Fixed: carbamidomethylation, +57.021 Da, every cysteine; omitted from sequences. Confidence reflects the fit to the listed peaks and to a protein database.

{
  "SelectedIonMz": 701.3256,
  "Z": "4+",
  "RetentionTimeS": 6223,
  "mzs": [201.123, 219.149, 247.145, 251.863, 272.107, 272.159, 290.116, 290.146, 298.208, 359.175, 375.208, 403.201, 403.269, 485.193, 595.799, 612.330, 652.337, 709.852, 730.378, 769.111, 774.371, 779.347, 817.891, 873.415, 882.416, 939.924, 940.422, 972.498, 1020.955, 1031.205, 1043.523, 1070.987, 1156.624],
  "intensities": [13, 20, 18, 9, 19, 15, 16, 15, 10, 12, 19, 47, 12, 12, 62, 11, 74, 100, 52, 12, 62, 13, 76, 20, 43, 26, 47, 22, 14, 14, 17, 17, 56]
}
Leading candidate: MSAIIFTCDESEDIGRPQVFSEDR
Chance of being right: 0.90
Other possibilities: none found
Mods: only the fixed ones; Mass error: +3.4 ppm; Matched intensity: 70%; Bond coverage: 10 of 23; Organism: Mus musculus; Measured neutral mass: 2801.273 Da; Residues the ladder does not order: M1-A3, I5-C8, G15-E22, D23-R24
Fragment ions: 219.149: int VF-CO; 247.145: int VF; 272.107: b3-H2O; 272.159: int SAI; 290.116: b3; 290.146: y2; 375.208: a4; 403.201: b4; 595.799: y10++; 652.337: y11++; 709.852: y12++; 774.371: y13++; 817.891: y14++; 873.415: y15-H2O++; 882.416: y15++; 939.924: y16++; 940.422: y16++ isotope

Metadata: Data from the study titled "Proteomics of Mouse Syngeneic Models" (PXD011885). Taxonomy: Mus musculus. Recorded for this sample: strain: 4T1; tumor type: breast cancer; extract: membrane-enriched fraction. Digestion was done with trypsin. Acquired on Q Exactive with HCD.